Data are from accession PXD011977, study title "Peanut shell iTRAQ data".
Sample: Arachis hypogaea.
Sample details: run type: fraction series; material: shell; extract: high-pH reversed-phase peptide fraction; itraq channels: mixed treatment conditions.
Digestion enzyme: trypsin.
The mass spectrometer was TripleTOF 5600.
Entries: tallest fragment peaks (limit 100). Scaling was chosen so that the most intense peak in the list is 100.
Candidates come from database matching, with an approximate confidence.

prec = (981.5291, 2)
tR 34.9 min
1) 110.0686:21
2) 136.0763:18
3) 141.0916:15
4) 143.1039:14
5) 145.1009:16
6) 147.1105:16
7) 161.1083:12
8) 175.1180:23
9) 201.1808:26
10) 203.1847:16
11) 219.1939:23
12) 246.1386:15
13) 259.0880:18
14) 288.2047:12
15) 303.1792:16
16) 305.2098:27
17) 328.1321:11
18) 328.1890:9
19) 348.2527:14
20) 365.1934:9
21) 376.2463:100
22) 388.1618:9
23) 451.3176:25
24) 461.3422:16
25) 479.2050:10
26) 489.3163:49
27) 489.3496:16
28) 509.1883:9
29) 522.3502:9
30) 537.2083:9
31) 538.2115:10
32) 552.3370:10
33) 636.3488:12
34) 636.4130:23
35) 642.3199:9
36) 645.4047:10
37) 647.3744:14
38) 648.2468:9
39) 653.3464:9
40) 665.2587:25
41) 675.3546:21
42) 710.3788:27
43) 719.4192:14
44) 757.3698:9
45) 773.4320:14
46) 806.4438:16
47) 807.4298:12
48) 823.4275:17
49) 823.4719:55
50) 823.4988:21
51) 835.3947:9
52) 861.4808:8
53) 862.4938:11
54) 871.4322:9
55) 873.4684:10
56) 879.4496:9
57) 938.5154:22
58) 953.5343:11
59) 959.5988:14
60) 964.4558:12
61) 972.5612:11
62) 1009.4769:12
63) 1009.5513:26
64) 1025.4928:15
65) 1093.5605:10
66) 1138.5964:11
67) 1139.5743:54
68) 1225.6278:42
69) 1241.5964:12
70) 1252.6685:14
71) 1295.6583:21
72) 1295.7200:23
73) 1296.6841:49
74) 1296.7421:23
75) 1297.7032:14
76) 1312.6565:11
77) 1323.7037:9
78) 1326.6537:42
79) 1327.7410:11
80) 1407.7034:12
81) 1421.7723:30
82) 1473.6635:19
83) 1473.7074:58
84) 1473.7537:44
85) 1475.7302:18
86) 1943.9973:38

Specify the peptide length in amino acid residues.
Residues: 15.

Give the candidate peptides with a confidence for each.
1) [iTRAQ8plex]-AIFTSEADIGTYTIR: 99%

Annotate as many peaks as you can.
175.1180 y1, 288.2047 y2, 710.3788 y6, 823.4719 y7, 1009.5513 y9, 1138.5964 y10, 1225.6278 y11, 1326.6537 y12, 1473.7074 y13, 376.2463 b1, 636.4130 b3, 953.5343 b6, 1139.5743 b8, 1252.6685 b9, 806.4438 y7-NH3, 348.2527 a1, 461.3422 a2, 136.0763 imm. Y

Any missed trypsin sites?
Missed cleavages: none.